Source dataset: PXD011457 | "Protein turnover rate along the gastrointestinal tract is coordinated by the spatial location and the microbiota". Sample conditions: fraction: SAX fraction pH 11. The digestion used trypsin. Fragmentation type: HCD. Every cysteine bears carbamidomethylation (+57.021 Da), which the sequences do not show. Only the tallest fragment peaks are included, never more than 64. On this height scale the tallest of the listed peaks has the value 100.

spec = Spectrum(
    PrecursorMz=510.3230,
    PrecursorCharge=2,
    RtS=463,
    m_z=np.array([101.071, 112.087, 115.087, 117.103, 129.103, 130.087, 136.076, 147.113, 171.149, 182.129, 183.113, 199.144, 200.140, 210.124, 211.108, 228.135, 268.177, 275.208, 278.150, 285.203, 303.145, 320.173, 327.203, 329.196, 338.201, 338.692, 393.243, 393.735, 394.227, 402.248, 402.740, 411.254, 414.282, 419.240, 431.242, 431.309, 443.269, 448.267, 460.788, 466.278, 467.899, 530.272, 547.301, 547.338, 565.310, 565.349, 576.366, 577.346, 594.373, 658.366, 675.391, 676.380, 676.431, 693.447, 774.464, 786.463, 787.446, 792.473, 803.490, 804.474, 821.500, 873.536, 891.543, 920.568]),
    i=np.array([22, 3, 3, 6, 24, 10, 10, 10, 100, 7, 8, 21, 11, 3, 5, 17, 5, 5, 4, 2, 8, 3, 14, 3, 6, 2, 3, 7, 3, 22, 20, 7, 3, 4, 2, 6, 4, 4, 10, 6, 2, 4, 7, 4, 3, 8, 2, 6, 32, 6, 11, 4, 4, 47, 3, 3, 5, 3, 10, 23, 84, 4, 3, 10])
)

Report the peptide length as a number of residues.
Peptide length = 8 residues.

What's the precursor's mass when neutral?
By the relation M = (m/z − 1.00728) × 2, M is 1018.631 Da.

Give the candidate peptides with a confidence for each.
VVQVYRKK (0.99)

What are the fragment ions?
* 171.149 = a2
* 821.500 = y6
* 693.447 = y5
* 594.373 = y4
* 129.103 = y1-H2O
* 804.474 = y6-NH3
* 101.071 = immonium Q
* 199.144 = b2
* 402.740 = y6-NH3^2
* 228.135 = int. VQ
* 327.203 = b3
* 200.140 = int. VQ-CO
* 920.568 = y7
* 136.076 = immonium Y
* 460.788 = y7^2
* 147.113 = y1
* 130.087 = y1-NH3
* 411.254 = y6^2
* 547.301 = int. QVYR
* 431.309 = y3
* 577.346 = y4-NH3
* 275.208 = y2
* 419.240 = int. VYR
* 873.536 = b7
* 448.267 = int. YRK
* 547.338 = int. VYRK
* 320.173 = int. YR
* 414.282 = y3-NH3
* 112.087 = immonium R-NH3
* 576.366 = y4-H2O
* 285.203 = int. RK

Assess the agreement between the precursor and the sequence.
That is an error of +2.6 ppm, since the calculated m/z is 510.3217.

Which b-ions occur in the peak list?
b2, b3 and b7.